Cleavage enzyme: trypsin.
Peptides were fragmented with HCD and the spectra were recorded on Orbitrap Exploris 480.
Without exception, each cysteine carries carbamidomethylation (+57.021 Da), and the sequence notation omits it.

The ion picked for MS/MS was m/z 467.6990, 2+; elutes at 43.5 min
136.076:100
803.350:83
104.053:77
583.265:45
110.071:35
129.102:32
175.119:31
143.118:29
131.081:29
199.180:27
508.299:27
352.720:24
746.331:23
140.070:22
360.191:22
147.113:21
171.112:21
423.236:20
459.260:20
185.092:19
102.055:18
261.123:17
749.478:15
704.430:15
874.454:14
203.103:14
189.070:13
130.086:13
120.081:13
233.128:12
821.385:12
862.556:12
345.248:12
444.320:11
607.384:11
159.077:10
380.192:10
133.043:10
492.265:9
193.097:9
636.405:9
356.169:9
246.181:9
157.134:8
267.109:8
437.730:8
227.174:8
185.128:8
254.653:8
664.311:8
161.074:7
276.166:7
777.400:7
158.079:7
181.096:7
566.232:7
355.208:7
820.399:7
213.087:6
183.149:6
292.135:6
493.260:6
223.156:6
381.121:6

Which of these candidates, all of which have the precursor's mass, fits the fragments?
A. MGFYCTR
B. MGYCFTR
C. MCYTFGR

B, which is MGYCFTR. Compare the matched b and y ions: 5 for A, 8 for B and 2 for C.

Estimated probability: 99%
Peak identities:
104.05,immonium M
120.08,immonium F
133.04,immonium C(cam)
136.08,immonium Y
161.07,a2
175.12,y1
189.07,b2
276.17,y2
292.14,y4++
381.12,int GYC
423.24,y3
566.23,y4-NH3
583.27,y4
746.33,y5
803.35,y6